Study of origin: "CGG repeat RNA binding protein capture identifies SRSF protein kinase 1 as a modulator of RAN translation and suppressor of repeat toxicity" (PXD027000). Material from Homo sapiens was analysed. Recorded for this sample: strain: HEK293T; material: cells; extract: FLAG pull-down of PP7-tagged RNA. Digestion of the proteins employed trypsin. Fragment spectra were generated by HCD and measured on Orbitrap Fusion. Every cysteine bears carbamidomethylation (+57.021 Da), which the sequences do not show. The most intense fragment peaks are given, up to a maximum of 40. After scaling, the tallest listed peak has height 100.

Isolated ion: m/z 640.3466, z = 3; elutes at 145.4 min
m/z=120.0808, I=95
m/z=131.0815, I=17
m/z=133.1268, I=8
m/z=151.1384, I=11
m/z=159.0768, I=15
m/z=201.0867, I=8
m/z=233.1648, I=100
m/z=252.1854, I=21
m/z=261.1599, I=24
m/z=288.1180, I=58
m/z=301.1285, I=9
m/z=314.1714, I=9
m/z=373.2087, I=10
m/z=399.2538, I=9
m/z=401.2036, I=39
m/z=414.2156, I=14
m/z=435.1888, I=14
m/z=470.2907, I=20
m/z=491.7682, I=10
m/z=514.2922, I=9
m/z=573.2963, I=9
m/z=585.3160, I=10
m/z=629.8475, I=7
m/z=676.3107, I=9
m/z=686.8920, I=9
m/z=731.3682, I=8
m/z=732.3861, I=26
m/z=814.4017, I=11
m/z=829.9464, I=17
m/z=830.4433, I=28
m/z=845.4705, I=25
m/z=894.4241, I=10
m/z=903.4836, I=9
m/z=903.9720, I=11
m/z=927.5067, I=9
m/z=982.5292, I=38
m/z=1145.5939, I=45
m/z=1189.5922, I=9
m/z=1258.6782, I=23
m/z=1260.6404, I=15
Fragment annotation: 233.1648 is a2, 120.0808 is immonium F, 288.1180 is int SAE, 1145.5939 is y9, 401.2036 is int SAEI, 982.5292 is y8, 830.4433 is y14++ M+1, 732.3861 is y6, 845.4705 is y7, 261.1599 is b2, 1258.6782 is y10, 252.1854 is y2, 470.2907 is y4, 131.0815 is int SA-CO, 829.9464 is y14++, 159.0768 is int SA, 414.2156 is int IYH, 435.1888 is int FSAE, 151.1384 is y1, 585.3160 is y5, 491.7682 is y8++, 399.2538 is y3, 314.1714 is int AEI, 573.2963 is y9++, 301.1285 is int YH, 133.1268 is y1-H2O, 201.0867 is int AE, 629.8475 is y10++
Call: IFSAEIIYHLFDAFTK[Label:2H(4)] (confidence 99%)
Modifications: a SILAC label on K16
Bond coverage: 11 of 15
Protein match: Eukaryotic translation initiation factor 5B (EIF5B, O60841)
Position in protein: 1056-1071
Measured neutral mass: 1918.018 Da
Order taken from the database: I1-F2, S3-I6